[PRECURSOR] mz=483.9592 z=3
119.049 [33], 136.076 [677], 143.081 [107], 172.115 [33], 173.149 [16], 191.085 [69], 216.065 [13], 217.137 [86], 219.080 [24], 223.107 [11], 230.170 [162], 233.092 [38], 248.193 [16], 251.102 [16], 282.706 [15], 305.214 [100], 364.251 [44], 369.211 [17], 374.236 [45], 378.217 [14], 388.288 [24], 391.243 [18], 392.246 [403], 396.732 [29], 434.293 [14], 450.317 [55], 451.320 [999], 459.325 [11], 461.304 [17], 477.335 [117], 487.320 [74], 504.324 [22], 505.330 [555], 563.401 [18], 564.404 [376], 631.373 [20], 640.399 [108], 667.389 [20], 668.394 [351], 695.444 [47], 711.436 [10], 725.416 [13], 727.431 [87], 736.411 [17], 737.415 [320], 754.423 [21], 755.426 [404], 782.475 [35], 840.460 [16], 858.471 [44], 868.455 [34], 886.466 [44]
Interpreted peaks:
- 451.32: y1
- 564.40: y2
- 282.71: y2^2
- 695.44: y3
- 782.48: y4
- 392.25: b1
- 505.33: b2
- 668.39: b3
- 755.43: b4
- 886.47: b5
- 434.29: y1-NH3
- 487.32: b2-H2O
- 737.42: b4-H2O
- 868.46: b5-H2O
- 364.25: a1
- 477.34: a2
- 640.40: a3
- 727.43: a4
- 858.47: a5
- 191.09: int SM-CO
- 219.08: int SM
- 223.11: int YS-CO
- 233.09: int YS-H2O
- 251.10: int YS
- 136.08: Imm-Y
- 305.21: intact tag
Plausible peptides:
1) (tmtpro)-SLYSMIK(tmtpro) [99%]
Modifications: a TMTpro tag on the N-terminus and a TMTpro tag on K7
Bond coverage: 6 of 6
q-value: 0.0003
Order not shown by the fragments: none

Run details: Origin (species): Homo sapiens. Proteolytic enzyme: trypsin. Recorded with HCD fragmentation (instrument: Orbitrap Exploris 480).